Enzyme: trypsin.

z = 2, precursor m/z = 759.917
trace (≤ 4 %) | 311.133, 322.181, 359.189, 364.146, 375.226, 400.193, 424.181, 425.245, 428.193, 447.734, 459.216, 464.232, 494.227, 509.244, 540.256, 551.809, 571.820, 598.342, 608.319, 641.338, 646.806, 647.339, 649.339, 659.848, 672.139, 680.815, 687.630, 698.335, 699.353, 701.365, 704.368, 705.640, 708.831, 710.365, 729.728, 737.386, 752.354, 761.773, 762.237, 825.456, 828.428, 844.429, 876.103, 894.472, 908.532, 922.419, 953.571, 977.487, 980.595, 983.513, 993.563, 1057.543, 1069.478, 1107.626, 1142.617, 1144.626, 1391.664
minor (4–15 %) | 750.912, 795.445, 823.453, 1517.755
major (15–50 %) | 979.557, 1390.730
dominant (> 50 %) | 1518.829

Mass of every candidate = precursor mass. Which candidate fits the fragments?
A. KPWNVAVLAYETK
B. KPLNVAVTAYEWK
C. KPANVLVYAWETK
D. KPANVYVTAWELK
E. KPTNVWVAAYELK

Candidate A: KPWNVAVLAYETK.

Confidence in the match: confident
Peaks accounted for: 1518.829 [parent]; 979.557 [b9]; 1390.730 [y12]; 750.912 [parent-H2O²⁺]; 823.453 [y7]; 795.445 [b7]; 908.532 [b8]; 993.563 [y9]; 1142.617 [b10]; 359.189 [y3-H2O]; 400.193 [int(WNV)]; 571.820 [b10²⁺]; 1107.626 [y10]; 540.256 [y4]; 509.244 [b4-NH3]; 608.319 [b5-NH3]; 364.146 [int(AYE)]; 647.339 [y11²⁺]